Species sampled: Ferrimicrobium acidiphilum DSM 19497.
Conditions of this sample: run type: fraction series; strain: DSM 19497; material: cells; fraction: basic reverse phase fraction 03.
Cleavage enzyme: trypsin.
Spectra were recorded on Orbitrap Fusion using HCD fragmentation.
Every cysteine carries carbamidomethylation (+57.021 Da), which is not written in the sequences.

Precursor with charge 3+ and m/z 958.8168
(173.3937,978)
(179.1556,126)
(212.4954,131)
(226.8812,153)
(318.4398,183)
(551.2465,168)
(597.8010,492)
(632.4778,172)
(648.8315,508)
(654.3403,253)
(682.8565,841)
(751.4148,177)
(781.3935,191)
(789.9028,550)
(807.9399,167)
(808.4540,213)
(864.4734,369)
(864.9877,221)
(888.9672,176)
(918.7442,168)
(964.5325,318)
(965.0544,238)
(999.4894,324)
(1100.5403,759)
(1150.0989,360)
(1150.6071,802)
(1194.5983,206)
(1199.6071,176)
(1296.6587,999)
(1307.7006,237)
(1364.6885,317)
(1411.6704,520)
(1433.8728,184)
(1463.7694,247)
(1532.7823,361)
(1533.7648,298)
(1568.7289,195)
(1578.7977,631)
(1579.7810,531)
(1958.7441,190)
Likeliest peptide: VTHTLHVDSFGLGVDPVTGM(+15.99)LYVTN(+0.98)GK
Assignment confidence: 65%
Lower-ranked matches: anything else - 35%
Assigned peaks: 597.80 is b11^2, 648.83 is y12^2, 654.34 is b12^2, 682.86 is b13^2, 789.90 is b15^2, 999.49 is y9, 1100.54 is y10, 1194.60 is b11, 1199.61 is y11, 1296.66 is y12, 1364.69 is b13, 1411.67 is y13, 1463.77 is b14, 1578.80 is b15